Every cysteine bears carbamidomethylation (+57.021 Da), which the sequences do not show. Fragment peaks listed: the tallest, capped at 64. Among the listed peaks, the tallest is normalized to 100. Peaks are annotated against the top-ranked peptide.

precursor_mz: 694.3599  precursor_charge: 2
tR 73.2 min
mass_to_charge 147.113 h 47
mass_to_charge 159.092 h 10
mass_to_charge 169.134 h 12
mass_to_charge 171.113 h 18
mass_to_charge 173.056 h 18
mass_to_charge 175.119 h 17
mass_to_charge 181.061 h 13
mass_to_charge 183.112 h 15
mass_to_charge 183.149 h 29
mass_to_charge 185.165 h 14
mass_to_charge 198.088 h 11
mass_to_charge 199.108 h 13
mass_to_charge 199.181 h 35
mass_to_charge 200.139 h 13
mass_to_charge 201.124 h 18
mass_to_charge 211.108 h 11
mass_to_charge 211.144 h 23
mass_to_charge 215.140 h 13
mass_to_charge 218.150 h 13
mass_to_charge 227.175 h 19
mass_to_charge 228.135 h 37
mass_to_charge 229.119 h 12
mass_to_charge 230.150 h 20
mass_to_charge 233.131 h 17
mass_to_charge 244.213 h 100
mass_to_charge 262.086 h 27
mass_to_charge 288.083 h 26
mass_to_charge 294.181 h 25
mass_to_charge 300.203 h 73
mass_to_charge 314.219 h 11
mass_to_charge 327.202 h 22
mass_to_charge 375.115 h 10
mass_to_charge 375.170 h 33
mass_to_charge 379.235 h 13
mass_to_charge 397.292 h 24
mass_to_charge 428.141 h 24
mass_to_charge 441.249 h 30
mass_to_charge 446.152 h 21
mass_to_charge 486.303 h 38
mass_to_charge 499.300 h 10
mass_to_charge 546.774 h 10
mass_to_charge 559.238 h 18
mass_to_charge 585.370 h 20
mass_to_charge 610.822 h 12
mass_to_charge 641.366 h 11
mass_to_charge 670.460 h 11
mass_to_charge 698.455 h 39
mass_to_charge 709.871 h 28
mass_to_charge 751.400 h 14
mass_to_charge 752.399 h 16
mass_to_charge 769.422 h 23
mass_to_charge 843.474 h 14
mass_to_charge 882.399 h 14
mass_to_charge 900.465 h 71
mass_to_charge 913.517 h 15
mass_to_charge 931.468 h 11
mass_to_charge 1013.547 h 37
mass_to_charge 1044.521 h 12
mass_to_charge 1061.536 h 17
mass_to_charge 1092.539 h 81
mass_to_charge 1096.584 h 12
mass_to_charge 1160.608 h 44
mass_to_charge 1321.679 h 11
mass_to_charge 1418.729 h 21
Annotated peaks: 147.113 y1, 200.139 a2, 211.108 b2-NH3, 228.135 b2, 294.181 y2, 375.170 b3, 441.249 y3, 641.366 y5, 752.399 y6-NH3, 769.422 y6, 900.465 y7, 1013.547 y8, 1096.584 y9-CH4SO
Suggested sequence: INM[Oxidation]IMQTVFFK (0.99)
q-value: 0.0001
From protein: pyruvate dehydrogenase (NADP(+)) (EHI_051060, C4LTX6)
Position in protein: 553-563

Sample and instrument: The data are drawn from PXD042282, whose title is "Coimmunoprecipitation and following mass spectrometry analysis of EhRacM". This one is from Entamoeba histolytica HM-1:IMSS. Conditions of this sample: strain: HM-1:IMSS; material: trophozoites; genotype: HA-EhRacM overexpression; treatment: DSP crosslinking; medium: BIS medium; extract: anti-HA co-immunoprecipitation eluate. The protein sample was treated with trypsin for digestion. Spectra from Orbitrap Fusion Lumos.